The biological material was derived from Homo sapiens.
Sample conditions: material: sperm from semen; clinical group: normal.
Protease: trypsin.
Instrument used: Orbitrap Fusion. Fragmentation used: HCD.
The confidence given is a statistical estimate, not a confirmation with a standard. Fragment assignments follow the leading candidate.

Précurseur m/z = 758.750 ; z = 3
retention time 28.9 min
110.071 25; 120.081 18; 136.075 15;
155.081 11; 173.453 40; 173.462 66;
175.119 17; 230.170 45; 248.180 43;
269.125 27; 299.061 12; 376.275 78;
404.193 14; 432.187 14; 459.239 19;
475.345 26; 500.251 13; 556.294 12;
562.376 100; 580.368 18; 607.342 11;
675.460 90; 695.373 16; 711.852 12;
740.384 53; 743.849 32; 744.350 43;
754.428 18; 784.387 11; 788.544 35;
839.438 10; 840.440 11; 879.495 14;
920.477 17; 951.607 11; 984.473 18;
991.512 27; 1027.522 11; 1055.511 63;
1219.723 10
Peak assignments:
376.275  y1
475.345  y2
562.376  y3
675.460  y4
788.544  y5
951.607  y6
1219.723  y9
740.384  b4
984.473  b6
1055.511  b7
920.477  b6-CH4SO
991.512  b7-CH4SO
155.081  internal-PG
269.125  internal-PGN
432.187  internal-PGNY
136.075  Y immonium
230.170  tag ion
First choice: (+229.16)-VM(+15.99)YTPM(+15.99)APGNYLISVK(+229.16) (prob. 99%)
Mods: a TMT 6/10/11-plex tag on the N-terminus, oxidation on M2, oxidation on M6 and a TMT 6/10/11-plex tag on K16; Bond coverage: 9 of 15; Source protein: Filamin-B (FLNB, O75369); Location: 2440-2455; Neutral mass: 2273.228 Da